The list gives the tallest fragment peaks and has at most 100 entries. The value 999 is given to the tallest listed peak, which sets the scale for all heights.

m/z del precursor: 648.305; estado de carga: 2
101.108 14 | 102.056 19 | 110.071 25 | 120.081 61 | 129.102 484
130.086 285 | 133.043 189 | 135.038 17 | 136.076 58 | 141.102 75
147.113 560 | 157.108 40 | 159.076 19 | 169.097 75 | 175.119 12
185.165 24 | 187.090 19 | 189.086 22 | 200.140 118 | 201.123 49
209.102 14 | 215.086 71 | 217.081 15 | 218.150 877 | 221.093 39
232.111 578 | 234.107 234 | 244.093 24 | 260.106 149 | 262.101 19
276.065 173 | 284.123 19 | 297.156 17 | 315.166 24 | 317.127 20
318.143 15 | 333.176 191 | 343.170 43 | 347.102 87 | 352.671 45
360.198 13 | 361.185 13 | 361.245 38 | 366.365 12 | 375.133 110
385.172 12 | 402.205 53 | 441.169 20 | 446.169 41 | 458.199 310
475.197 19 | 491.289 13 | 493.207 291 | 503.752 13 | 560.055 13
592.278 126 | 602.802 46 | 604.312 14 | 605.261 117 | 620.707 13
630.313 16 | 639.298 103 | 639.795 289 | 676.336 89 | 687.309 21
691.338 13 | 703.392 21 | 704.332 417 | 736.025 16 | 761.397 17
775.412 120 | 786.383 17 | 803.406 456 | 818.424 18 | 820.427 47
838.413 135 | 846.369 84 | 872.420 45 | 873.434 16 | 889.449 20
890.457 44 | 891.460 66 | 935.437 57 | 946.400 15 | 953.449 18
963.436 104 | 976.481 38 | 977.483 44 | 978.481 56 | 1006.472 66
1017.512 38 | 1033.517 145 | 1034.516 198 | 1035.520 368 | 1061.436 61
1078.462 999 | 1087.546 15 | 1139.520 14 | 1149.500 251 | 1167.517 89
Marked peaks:
m/z 101.11: imm(K)
m/z 102.06: imm(E)
m/z 120.08: imm(F)
m/z 129.10: y1-H2O
m/z 130.09: y1-NH3
m/z 133.04: imm(C(cam))
m/z 147.11: y1
m/z 200.14: y2-H2O
m/z 201.12: y2-NH3
m/z 218.15: y2
m/z 276.07: int(C[+57.0215]D)
m/z 315.17: y3-H2O
m/z 333.18: y3
m/z 343.17: b3
m/z 347.10: int(C[+57.0215]DA)
m/z 352.67: b6++
m/z 375.13: int(VC[+57.0215]D)
m/z 402.21: b7++
m/z 441.17: b4-NH3
m/z 446.17: int(VC[+57.0215]DA)
m/z 458.20: b4
m/z 475.20: y4-H2O
m/z 493.21: y4
m/z 592.28: y5
m/z 605.26: b5
m/z 639.30: prec-H2O++
m/z 639.80: prec-NH3++
m/z 676.34: a6
m/z 687.31: b6-NH3
m/z 691.34: y6
m/z 704.33: b6
m/z 775.41: a7
m/z 786.38: b7-NH3
m/z 803.41: b7
m/z 838.41: y7
m/z 935.44: y8-H2O
m/z 946.40: b8-NH3
m/z 963.44: b8
m/z 1061.44: b9-NH3
m/z 1078.46: b9
m/z 1149.50: b10
Candidate: RGEDFVVC[+57.0215]DAK
Est. probability: 0.99
Mods: carbamidomethylation on C8 | Formula: C54H86N16O19S | Theoretical neutral mass: 1294.5976 Da | Matched intensity: 69% | Measured neutral mass: 1294.595 Da
Probably co-isolated: C[+57.0215]VGSADINDTIK, 2+, precursor 646.81. Ions: b2 260.11, b3 317.13, y3 361.25, y7 818.42, y10 1033.52

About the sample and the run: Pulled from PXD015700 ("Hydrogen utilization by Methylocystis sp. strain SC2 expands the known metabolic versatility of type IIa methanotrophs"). The sample is from Methylocystis hydrogenophila. Conditions of this sample: strain: SC2; material: cells. The proteins underwent trypsin digestion. Source instrument: Q Exactive.